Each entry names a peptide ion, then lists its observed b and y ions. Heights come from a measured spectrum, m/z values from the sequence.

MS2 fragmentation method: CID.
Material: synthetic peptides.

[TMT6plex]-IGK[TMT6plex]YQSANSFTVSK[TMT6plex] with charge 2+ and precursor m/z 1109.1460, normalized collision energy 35
343.254 9 b1+
376.276 29 y1+
400.276 3 b2+
463.308 61 y2+
506.287 2 y7++
541.806 1 y8++
562.376 28 y3+
603.866 5 b7++
649.351 2 y10++
660.887 10 b8++
663.424 34 y4+
704.403 12 b9++
730.883 5 y11++
757.534 46 b3+
777.938 6 b10++
810.492 20 y5+
828.461 38 b11++
877.996 7 b12++
897.524 37 y6+
909.512 15 y12++
920.597 55 b4+
921.512 48 b13++
938.022 100 y13++
1011.567 45 y7+
1048.656 63 b5+
1082.604 24 y8+
1135.688 15 b6+
1169.636 36 y9+
1206.725 20 b7+
1297.695 22 y10+
1320.768 32 b8+
1407.800 14 b9+
1460.758 43 y11+
1554.868 16 b10+
1655.916 20 b11+
1754.984 29 b12+
1818.016 3 y12+
1842.016 17 b13+
1875.038 21 y13+

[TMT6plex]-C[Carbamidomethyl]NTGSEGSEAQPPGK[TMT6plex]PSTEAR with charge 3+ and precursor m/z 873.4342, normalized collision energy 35
246.156 2 y2+
375.199 1 y3+
390.201 2 b1+
504.244 8 b2+
509.298 2 y7++
537.809 5 y8++
563.278 1 y5+
586.335 9 y9++
605.291 11 b3+
634.862 100 y10++
660.331 18 y6+
662.313 6 b4+
698.891 8 y11++
734.409 20 y12++
749.345 15 b5+
798.931 8 y13++
842.447 27 y14++
878.388 7 b6+
935.409 6 b7+
978.995 4 y17++
979.986 27 b15++
1007.506 5 y18++
1017.589 3 y7+
1022.441 7 b8+
1028.512 1 b16++
1058.029 2 y19++
1072.028 1 b17++
1074.610 4 y8+
1115.051 7 y20++
1151.484 18 b9+
1171.663 16 y9+
1187.073 41 b19++
1222.521 24 b10+
1268.716 51 y10+
1350.579 43 b11+

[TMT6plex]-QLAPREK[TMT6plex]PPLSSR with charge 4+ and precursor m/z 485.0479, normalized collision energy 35
175.119 16 y1+
231.637 2 y4++
262.151 3 y2+
280.164 5 y5++
328.690 16 y6++
349.183 8 y3+
358.229 27 b1+
398.256 22 b5++
427.940 61 b7+++
433.596 5 y9+++
460.291 31 b8+++
462.267 6 y4+
462.777 31 b6++
465.947 26 y10+++
471.313 56 b2+
489.626 4 y11+++
492.641 4 b9+++
507.319 22 y7++
527.321 9 y12+++
530.336 51 b10+++
542.350 38 b3+
559.320 81 y5+
571.840 38 y8++
588.357 100 b12+++
639.403 5 b4+
641.406 21 b7++
649.891 4 y9++
656.373 40 y6+
689.932 78 b8++
698.417 6 y10++
733.936 4 y11++
790.478 8 y12++
795.504 5 b5+
838.517 3 b11++
924.546 1 b6+

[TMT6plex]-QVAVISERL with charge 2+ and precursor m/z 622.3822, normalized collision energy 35
288.203 42 y2+
358.229 85 b1+
417.246 5 y3+
457.297 56 b2+
504.278 28 y4+
528.334 76 b3+
556.835 71 b8++
617.362 2 y5+
627.403 98 b4+
716.430 29 y6+
740.487 100 b5+
787.467 81 y7+
827.519 34 b6+
886.536 91 y8+
956.561 46 b7+

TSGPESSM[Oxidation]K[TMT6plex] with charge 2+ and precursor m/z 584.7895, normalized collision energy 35
376.276 12 y1+
462.239 42 y6++
472.204 8 b5+
490.750 100 y7++
523.311 19 y2+
534.266 8 y8++
559.236 3 b6+
610.343 26 y3+
646.268 1 b7+
697.375 23 y4+
793.303 2 b8+
826.418 3 y5+
923.471 2 y6+
980.492 2 y7+

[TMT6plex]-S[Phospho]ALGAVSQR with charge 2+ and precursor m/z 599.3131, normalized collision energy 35
175.119 11 y1+
303.178 8 y2+
390.210 41 y3+
397.169 38 b1+
468.206 7 b2+
489.278 23 y4+
581.290 59 b3+
617.337 88 y6+
638.311 18 b4+
709.348 27 b5+
730.421 41 y7+
801.458 100 y8+
808.417 48 b6+
895.449 2 b7+
1023.507 7 b8+

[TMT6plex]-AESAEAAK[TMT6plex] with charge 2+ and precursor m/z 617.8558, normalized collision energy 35
301.207 28 b1+
324.200 3 y4++
376.276 77 y1+
403.234 9 y6++
430.250 89 b2+
447.313 46 y2+
517.282 45 b3+
518.350 100 y3+
588.319 38 b4+
647.393 27 y4+
717.362 74 b5+
718.430 59 y5+
788.399 51 b6+
805.462 99 y6+
859.436 48 b7+
934.504 52 y7+

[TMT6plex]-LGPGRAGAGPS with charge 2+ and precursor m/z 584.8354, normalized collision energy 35
203.103 15 y2+
260.124 9 y3+
331.161 1 y4+
343.254 50 b1+
355.729 12 b5++
388.183 3 y5+
391.248 5 b6++
400.276 31 b2+
413.712 2 y10++
419.758 7 b7++
455.277 12 b8++
459.220 7 y6+
483.788 29 b9++
497.328 2 b3+
532.314 52 b10++
554.350 46 b4+
615.321 2 y7+
672.342 4 y8+
710.451 8 b5+
769.395 33 y9+
781.488 2 b6+
826.417 100 y10+
838.510 1 b7+
909.547 4 b8+
966.568 7 b9+

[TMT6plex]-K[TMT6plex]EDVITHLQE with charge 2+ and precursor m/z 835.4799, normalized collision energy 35
522.329 6 b5++
526.262 9 y4+
572.853 16 b6++
587.428 6 b1+
627.310 34 y5+
641.382 66 b7++
697.924 75 b8++
716.471 9 b2+
740.394 9 y6+
761.953 100 b9++
930.566 12 b4+
1043.650 28 b5+
1144.698 19 b6+
1281.757 3 b7+